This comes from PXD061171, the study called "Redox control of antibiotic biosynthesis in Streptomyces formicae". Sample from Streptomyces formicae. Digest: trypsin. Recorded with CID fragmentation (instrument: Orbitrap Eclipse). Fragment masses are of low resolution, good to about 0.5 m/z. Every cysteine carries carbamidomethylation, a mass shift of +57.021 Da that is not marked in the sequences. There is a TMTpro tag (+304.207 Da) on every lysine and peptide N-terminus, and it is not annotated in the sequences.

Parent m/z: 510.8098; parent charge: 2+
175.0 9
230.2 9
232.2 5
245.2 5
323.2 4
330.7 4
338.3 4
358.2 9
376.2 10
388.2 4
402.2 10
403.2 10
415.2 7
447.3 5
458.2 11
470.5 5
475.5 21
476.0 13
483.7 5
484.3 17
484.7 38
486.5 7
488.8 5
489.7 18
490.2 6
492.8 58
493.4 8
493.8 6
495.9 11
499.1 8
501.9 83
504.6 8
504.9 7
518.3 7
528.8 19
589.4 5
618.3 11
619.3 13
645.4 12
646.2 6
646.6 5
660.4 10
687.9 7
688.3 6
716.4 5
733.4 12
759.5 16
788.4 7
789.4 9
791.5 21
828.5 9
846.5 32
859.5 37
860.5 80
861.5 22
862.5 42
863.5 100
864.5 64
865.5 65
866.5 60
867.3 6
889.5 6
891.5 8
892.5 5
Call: AAAQSLR - low, 60%; alternatively AAVVNSR - very low, 10%
More than one sequence is compatible with the scan.
Matched peaks, assuming the first: 501.9: p-H2O^2 | 846.5: b6 | 733.4: b5 | 645.4: y6 | 376.2: b1 | 358.2: y3-NH3 | 175.0: y1 | 828.5: b6-H2O | 518.3: b3 | 490.2: a3 | 447.3: b2 | 716.4: b5-NH3 | 323.2: y6^2